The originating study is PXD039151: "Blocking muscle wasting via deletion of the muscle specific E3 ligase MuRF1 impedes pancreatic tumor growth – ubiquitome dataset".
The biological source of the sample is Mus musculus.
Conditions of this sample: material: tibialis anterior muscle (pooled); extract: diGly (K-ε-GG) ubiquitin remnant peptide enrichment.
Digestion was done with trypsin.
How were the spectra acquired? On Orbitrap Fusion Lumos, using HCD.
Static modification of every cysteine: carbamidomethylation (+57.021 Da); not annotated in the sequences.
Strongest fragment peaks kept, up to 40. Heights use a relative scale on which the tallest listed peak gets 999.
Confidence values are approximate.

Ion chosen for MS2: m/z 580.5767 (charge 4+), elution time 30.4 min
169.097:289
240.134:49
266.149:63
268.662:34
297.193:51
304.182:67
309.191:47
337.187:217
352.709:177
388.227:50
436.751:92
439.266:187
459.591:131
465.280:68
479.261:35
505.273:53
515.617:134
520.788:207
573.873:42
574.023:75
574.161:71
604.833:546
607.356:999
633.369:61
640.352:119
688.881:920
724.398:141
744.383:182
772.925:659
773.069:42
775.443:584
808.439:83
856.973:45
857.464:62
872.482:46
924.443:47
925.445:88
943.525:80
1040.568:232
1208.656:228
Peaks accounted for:
* 744.383 = y5
* 1040.568 = y8
* 459.591 = y12+++
* 772.925 = y14++
* 515.617 = y14+++
* 808.439 = y15++
* 856.973 = y16++
* 297.193 = b3
* 439.266 = b5
* 268.662 = b6++
* 607.356 = b7
* 304.182 = b7++
* 352.709 = b8++
* 775.443 = b9
* 388.227 = b9++
* 872.482 = b10
* 436.751 = b10++
* 943.525 = b11
* 520.788 = b12++
* 1208.656 = b14
* 604.833 = b14++
* 640.352 = b15++
* 688.881 = b16++
* 724.398 = b17++
* 169.097 = int. PA
* 240.134 = int. PAA
* 266.149 = int. PAP
* 337.187 = int. APAP
* 465.280 = int. PAPAK
* 479.261 = int. PAAAPA
* 505.273 = int. PAPAPA
Assignment: KPAAAPAPAPAPAPAPAKPK[GG]EEK, probability 90%
Molecular formula: C105H171N29O30; Theoretical neutral mass: 2318.2747 Da; Matched intensity: 93%; Organism: Mus musculus; Order taken from the database: K1-A3, A13-P14, P19-K23